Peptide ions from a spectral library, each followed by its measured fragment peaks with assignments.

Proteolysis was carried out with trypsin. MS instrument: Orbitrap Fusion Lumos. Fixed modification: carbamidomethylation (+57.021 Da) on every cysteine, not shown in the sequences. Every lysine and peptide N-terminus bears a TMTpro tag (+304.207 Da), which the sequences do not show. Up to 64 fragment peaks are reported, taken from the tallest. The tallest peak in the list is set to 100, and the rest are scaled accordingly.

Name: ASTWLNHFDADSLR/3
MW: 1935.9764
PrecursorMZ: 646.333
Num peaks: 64
110.0711 60 imm. H
159.0914 44 imm. W
175.1187 27 y(1)
201.1235 4 int(SL)
218.0559 5
224.1139 6 int(NH-CO)
226.8136 10
226.8297 11
230.1700 4
235.0823 7
252.1087 13 int(NH)
257.1395 7 int(HF-CO)
285.1344 8 int(HF)
305.2143 6 cleaved tag
348.1661 4
358.2068 4 y(3)-NH3
375.2345 74 y(3)
375.7090 5
376.2517 13 b(1)
418.2992 11
445.2739 4 b(2)-H2O
463.2835 19 b(2)
480.7298 25 y(8)²⁺
490.2621 7 y(4)
511.7188 10
520.7244 12
546.3205 25 b(3)-H2O
557.8008 10 b(7)²⁺
558.3031 10 b(7)²⁺+i
561.2985 63 y(5)
564.3315 79 b(3)
621.3498 6
640.6579 12 precursor-NH3³⁺
640.9907 25 precursor-NH3³⁺+i
660.4271 8
676.3249 71 y(6)
689.3500 7
722.4154 25 a(4)
732.3982 10 b(4)-H2O
734.4362 7
750.4102 68 b(4)
773.3658 5 b(11)-NH3²⁺
781.8806 9 b(11)²⁺
823.3932 100 y(7)
833.3785 5
835.5004 5 a(5)
863.4938 32 b(5)
880.4133 4
888.9273 8
891.9371 4
933.5207 4
949.5439 6 a(6)
960.4511 33 y(8)
977.5368 44 b(6)
1040.4486 4
1057.4711 14 y(9)-NH3
1074.4956 35 y(9)
1089.5752 4
1170.5481 6 y(10)-NH3
1187.5800 13 y(10)
1373.6592 5 y(11)
1374.6589 7 y(11)+i
1475.7095 4
1562.7472 4 b(11)
Chance of being right: 0.99

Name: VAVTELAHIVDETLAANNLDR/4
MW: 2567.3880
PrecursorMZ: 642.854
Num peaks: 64
110.0710 22 imm. H
115.0863 3 int(AA-CO)
143.0811 3 int(AA)
175.1185 19 y(1)
186.0866 3 int(AN)
209.1028 2 int(AH)
213.0869 2
223.1549 3 int(HI-CO)
226.8216 13
229.0926 4 int(NN)
245.0764 2 int(DE)
251.1502 3 int(HI)
273.1184 3 y(2)-NH3
290.1453 8 y(2)
299.1342 3
300.1295 2 int(ANN)
322.1860 4 int(LAH)
328.1129 4
329.2165 4
334.6528 3
338.2220 3
342.1770 2 int(NNL)
386.2027 3 y(3)-NH3
393.7365 7
402.7419 4
403.2281 12 y(3)
404.2827 8 b(1)
459.2844 10
465.2437 4 int(HIVD)
475.3193 17 b(2)
483.2181 4
494.8024 7
500.2436 6 y(4)-NH3
517.2714 21 y(4)
546.3112 4
549.3349 19
563.3319 100 b(8)²⁺
574.3873 15 b(3)
597.2623 4
605.8756 8
614.2874 12 y(5)-NH3
619.8737 63 b(9)²⁺
631.3142 51 y(5)
669.4080 42 b(10)²⁺
685.3242 12 y(6)-NH3
702.3510 77 y(6)
726.9210 68 b(11)²⁺
756.3617 13 y(7)-NH3
773.3878 77 y(7)
791.4423 52 b(12)²⁺
804.4772 22 b(5)
819.9562 12
828.4696 6
832.9605 80 b(13)-H2O²⁺
841.9658 26 b(13)²⁺
886.4712 12 y(8)
917.5610 14 b(6)
925.0000 2
934.0248 2 b(15)²⁺
987.6121 1
988.5984 53 b(7)
1091.5396 1
1125.6534 3 b(8)
1504.7598 1
Chance of being right: 0.99

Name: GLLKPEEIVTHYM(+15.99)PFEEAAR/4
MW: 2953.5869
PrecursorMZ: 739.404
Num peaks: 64
175.1186 22 y(1)
226.8160 100
226.8319 34
230.1708 10
233.1809 9
305.2144 14 cleaved tag
308.4601 7
323.2261 12
335.8480 9
356.1441 16 int(PEE)
362.2354 15 b(1)
388.2871 14
448.7550 10
451.3204 47
452.2845 12
461.3078 12
464.0647 7
482.6245 9
504.2605 15
510.8556 47 b(4)²⁺
550.3882 20
574.3900 13
588.4020 11 b(3)
610.3495 18
620.3563 12
623.9037 15 b(6)²⁺
647.4401 59
650.4166 12
662.3782 24
663.7244 12 b(12)³⁺
688.4235 42 b(7)²⁺
689.9058 13
711.3988 55
723.6550 21
730.3995 17
744.9653 22 b(8)²⁺
783.4227 18
819.3969 45 y(7)
823.0236 8
836.0229 17 b(10)-H2O²⁺
845.0244 32 b(10)²⁺
896.5050 16
902.4379 27 y(8)-CH4SO
910.8248 9
912.8328 11
932.1619 15
933.5156 10
1024.5684 17
1059.5664 8
1065.5023 26 y(9)-CH4SO
1069.4362 9
1094.9030 7
1104.5787 14
1129.4955 11 y(9)
1202.5433 8
1316.6923 7
1318.6962 22
1321.6779 8
1322.6879 18
1883.4523 11
2265.9958 7
2503.8206 9
2756.9182 9
2981.3689 29
Chance of being right: 0.99

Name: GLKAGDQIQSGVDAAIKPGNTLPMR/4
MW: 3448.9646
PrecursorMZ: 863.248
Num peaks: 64
226.8163 29
226.8323 9
230.1697 12
233.1814 4
305.2151 10 cleaved tag
386.1843 5 y(3)-NH3
388.2886 10
403.2107 19 y(3)
451.3222 5
454.3139 11 b(3)²⁺
461.3052 4
475.3196 4 b(2)
489.8343 7 b(4)²⁺
516.2953 8 y(4)
518.3445 6 b(5)²⁺
575.3577 6
575.8578 63 b(6)²⁺
639.8862 43 b(7)²⁺
659.3857 18 y(9)²⁺
682.4330 9
695.9318 6
696.4282 35 b(8)²⁺
715.9274 10 y(10)²⁺
751.4460 8 y(11)²⁺
760.4578 27 b(9)²⁺
786.9620 37 y(12)²⁺
788.4066 7 y(7)
831.4659 44
855.8434 34 b(17)³⁺
859.2415 22
885.4592 100 y(8)
922.5239 6 y(15)²⁺
939.5316 23 b(13)²⁺
966.0355 13 y(16)²⁺
975.0557 9 b(14)²⁺
989.5793 7
1096.9529 45
1106.6248 4
1108.6199 6
1142.1331 6 y(19)-NH3²⁺
1150.6530 10
1155.9498 4
1157.6426 5
1202.7087 3
1203.1951 12
1205.7097 6
1206.7040 6
1272.6832 6
1278.7681 5 b(7)
1317.7666 17 y(9)
1412.7839 4
1415.7933 6
1430.8486 5 y(10)
1431.8469 6 y(10)+i
1564.3630 10
1564.8430 23
1568.3680 10
1570.8446 16
1571.3739 13
1687.9519 8 y(13)
1932.0613 5 b(14)-NH3
2140.1504 3
2978.9822 4
2981.9692 8
Chance of being right: 0.99